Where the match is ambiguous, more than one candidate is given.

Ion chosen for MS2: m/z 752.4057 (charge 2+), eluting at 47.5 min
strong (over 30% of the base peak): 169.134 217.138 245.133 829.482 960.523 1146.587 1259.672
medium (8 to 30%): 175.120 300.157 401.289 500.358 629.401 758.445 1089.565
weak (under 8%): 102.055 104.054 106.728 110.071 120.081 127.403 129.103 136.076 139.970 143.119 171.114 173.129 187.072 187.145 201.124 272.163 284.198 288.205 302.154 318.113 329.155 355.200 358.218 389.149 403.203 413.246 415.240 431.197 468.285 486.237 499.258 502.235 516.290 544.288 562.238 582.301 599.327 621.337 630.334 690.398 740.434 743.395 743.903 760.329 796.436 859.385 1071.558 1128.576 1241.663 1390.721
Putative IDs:
#1 LMLGEMAEEVLLR (confidence 99%)
Modifications: none
Elemental formula: C65H114N16O20S2
Error: +8.8 ppm
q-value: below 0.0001
Protein: NAD-dependent epimerase/dehydratase (DVU_2932, Q727C3)
Neutral mass: 1502.797 Da
Residues the ladder does not order: none
Peak identities: 1146.59 (y10), 1259.67 (y11), 217.14 (a2), 960.52 (y8), 245.13 (b2), 829.48 (y7), 758.45 (y6), 1089.57 (y9), 629.40 (y5), 300.16 (int LGE), 175.12 (y1), 500.36 (y4), 401.29 (y3), 431.20 (int MLGE), 288.21 (y2), 171.11 (int LG), 104.05 (imm M), 1390.72 (y12), 318.11 (int GEM), 302.15 (int MLG), 358.22 (b3), 1128.58 (y10-H2O), 415.24 (b4), 516.29 (a5), 544.29 (b5), 102.06 (imm E), 187.07 (int GE), 621.34 (y11-H2O++), 389.15 (int GEMA), 630.33 (y11++), 143.12 (int LG-CO), 743.90 (prec-H2O++ M+1), 1241.66 (y11-H2O), 1071.56 (y9-H2O), 740.43 (y6-H2O), 743.40 (prec-H2O++)

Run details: Species listed for the study: Nitratidesulfovibrio vulgaris str. Hildenborough and Methanococcus maripaludis S2. Stationary-phase cells pelleted, washed, sonicated in Tris; 100 µg protein reduced, alkylated and trypsin-digested by protein aggregation capture; peptides analysed by EASY nanoLC1000 with Orbitrap Exploris 480 MS/MS, label-free. Experimental condition: material: whole cells; medium: CCMA medium, anaerobic, 37 °C; time: stationary phase. Proteins were subjected to digestion with trypsin. How were the spectra acquired? On Orbitrap Exploris 480, using HCD.